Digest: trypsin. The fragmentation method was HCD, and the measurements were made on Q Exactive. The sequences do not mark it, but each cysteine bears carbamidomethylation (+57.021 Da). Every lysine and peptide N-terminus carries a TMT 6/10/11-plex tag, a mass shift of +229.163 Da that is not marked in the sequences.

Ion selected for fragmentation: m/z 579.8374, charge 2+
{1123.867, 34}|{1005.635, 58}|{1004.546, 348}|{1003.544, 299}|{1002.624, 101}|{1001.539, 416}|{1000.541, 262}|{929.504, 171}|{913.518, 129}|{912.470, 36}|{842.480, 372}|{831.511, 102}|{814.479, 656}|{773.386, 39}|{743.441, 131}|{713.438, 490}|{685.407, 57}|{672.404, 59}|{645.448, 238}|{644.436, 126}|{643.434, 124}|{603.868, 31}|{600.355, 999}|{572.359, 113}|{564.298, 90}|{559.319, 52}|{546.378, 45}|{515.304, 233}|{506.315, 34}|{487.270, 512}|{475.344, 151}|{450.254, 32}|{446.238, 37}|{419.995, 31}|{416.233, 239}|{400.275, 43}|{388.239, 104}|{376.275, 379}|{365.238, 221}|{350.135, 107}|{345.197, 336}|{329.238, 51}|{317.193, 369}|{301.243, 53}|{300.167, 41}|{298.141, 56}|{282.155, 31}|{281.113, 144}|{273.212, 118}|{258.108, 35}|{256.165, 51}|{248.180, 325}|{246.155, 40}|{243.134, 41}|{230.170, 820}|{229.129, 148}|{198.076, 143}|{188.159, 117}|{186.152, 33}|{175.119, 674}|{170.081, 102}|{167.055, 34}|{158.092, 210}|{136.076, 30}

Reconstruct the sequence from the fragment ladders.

The precursor's neutral mass is 1157.660 Da, given m/z 579.8374 and charge 2+.

y-ion ladder, read starting at the C-terminus, from H2O plus a proton (19.018):
y1 175.119: +156.101 = R
y2 246.155: +71.036 = A
y3 317.193: +71.038 = A
y4 446.238: +129.045 = E
y5 559.319: +113.081 = L/I
y6 672.404: +113.085 = L/I
y7 743.441: +71.037 = A
y8 814.479: +71.038 = A
Mass difference, last y ion to MH+: 344.19 = D with the terminal +229.16

Here is the b series, read from the N-terminus and starting from a proton (1.007):
b1 345.197: +344.190 = D with the terminal +229.16
b2 416.233: +71.036 = A
b3 487.270: +71.037 = A
b4 600.355: +113.085 = L/I
b5 713.438: +113.083 = L/I
b6 842.480: +129.042 = E
b7 913.518: +71.038 = A
What remains between the final b ion and the whole peptide (MH+, less water)? 227.14 = maybe A + R, or L/I + N, or Q + V; order not shown

The peptide in the match is DAALLEAAR, at 1157.661 Da by calculation. Caveat: nothing in these steps tells L from I.

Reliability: confident, 99%
Annotated peaks: 175.119 is y1; 246.155 is y2; 317.193 is y3; 446.238 is y4; 559.319 is y5; 672.404 is y6; 743.441 is y7; 814.479 is y8; 345.197 is b1; 416.233 is b2; 487.270 is b3; 600.355 is b4; 713.438 is b5; 842.480 is b6; 913.518 is b7; 158.092 is y1-NH3; 229.129 is y2-NH3; 300.167 is y3-NH3; 388.239 is a2; 572.359 is a4; 243.134 is int. LE; 256.165 is int. AAL; 230.170 is intact tag
Probable second peptide in the scan: VADGLVK (2+), giving 376.275 is y1; 400.275 is b2; 475.344 is y2; 515.304 is b3; 645.448 is y4; 685.407 is b5; 831.511 is y6